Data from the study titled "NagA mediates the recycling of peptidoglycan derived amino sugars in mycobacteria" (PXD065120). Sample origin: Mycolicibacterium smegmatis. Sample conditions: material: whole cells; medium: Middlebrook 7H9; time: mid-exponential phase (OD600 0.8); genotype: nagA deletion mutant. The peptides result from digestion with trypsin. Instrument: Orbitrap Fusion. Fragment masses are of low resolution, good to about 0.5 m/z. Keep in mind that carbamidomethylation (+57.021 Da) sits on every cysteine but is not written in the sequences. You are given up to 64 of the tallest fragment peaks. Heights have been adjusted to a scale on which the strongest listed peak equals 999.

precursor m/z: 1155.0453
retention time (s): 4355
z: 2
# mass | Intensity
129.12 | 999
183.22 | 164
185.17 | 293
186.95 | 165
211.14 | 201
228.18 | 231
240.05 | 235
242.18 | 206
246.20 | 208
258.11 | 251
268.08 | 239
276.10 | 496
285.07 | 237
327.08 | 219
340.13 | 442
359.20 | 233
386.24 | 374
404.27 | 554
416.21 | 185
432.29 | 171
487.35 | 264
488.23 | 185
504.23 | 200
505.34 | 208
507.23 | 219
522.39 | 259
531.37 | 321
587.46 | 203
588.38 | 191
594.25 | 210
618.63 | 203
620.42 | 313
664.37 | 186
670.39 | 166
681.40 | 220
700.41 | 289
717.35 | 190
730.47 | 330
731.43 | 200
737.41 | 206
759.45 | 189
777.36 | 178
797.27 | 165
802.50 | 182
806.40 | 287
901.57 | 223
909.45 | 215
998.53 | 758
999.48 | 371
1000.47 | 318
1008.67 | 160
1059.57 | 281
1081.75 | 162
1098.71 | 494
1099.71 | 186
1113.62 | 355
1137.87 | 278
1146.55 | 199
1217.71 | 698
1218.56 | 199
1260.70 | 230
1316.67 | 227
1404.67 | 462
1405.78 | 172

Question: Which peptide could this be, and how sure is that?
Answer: FKQTDADVGSFDGGFGSAYLAR
Match probability: 99%
Competing matches: n/a

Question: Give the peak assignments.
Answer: {"246.20": "y2", "359.20": "y3", "522.39": "y4", "737.41": "y7", "998.53": "y10", "1113.62": "y11", "1260.70": "y12", "1404.67": "y14", "1081.75": "y21(2+)", "276.10": "b2", "404.27": "b3", "505.34": "b4", "620.42": "b5", "806.40": "b7", "228.18": "y2-H2O", "504.23": "y4-H2O", "1008.67": "y20-H2O(2+)", "258.11": "b2-H2O", "386.24": "b3-H2O", "487.35": "b4-H2O", "999.48": "y10 M+1", "1405.78": "y14 M+1"}

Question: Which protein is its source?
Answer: 1,4-dihydroxy-2-naphthoyl-CoA synthase (menB, A0QRD3), residues 176 to 197.

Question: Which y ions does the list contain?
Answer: y2, y3, y4, y7, y10, y11, y12, y14 and y21.